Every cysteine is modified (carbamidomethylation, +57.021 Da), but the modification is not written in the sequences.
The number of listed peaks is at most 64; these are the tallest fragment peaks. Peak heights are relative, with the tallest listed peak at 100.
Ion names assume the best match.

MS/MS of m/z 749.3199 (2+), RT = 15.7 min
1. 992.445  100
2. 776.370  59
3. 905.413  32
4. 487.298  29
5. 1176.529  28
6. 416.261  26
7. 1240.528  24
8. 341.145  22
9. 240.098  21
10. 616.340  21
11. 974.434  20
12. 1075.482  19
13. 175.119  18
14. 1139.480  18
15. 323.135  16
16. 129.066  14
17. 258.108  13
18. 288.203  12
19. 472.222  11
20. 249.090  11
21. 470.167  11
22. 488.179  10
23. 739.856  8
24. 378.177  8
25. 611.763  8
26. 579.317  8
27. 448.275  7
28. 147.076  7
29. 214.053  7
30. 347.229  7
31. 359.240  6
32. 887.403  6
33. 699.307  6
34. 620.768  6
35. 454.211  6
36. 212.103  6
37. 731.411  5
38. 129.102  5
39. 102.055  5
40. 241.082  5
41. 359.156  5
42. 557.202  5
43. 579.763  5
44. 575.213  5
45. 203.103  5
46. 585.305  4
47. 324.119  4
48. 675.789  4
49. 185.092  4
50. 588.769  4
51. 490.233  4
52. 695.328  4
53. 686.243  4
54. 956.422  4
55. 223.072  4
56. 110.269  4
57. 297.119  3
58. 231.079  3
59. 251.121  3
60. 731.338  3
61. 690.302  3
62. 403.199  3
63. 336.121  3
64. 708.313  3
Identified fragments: y1 = 175.119, y2 = 288.203, y3 = 359.240, y4 = 416.261, y5 = 487.298, y6 = 616.340, y7 = 776.370, y8 = 905.413, y9 = 992.445, y10 = 1139.480, y11 = 1240.528, y11^2 = 620.768, b2 = 258.108, b3 = 359.156, y8-H2O = 887.403, y9-H2O = 974.434, y10-CH4SO = 1075.482, y11-CH4SO = 1176.529, y11-CH4SO^2 = 588.769, y11-H2O^2 = 611.763, y12-H2O^2 = 675.789, b2-H2O = 240.098, b2-NH3 = 241.082, b3-H2O = 341.145, b4-H2O = 488.179, b5-H2O = 575.213, a1 = 102.055, int. AG = 129.066, int. TM(ox)-H2O = 231.079, int. TM(ox) = 249.090, int. TM(ox)S = 336.121
Interpretation: EQTM(ox)SECEAGALR (confidence 99%)
Molecular formula: C57H96N18O25S2
Share of listed intensity explained: 75%
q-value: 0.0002
Protein's organism: Homo sapiens
Precursor neutral mass: 1496.625 Da
Residues whose order the peaks leave open: E1-Q2

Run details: Biological source: Homo sapiens. Recorded for this sample: material: right atrium biopsy; clinical group: mitral valve regurgitation; fraction: 6. Proteins were cut into peptides with trypsin. Note that the data were acquired on Q Exactive with HCD fragmentation.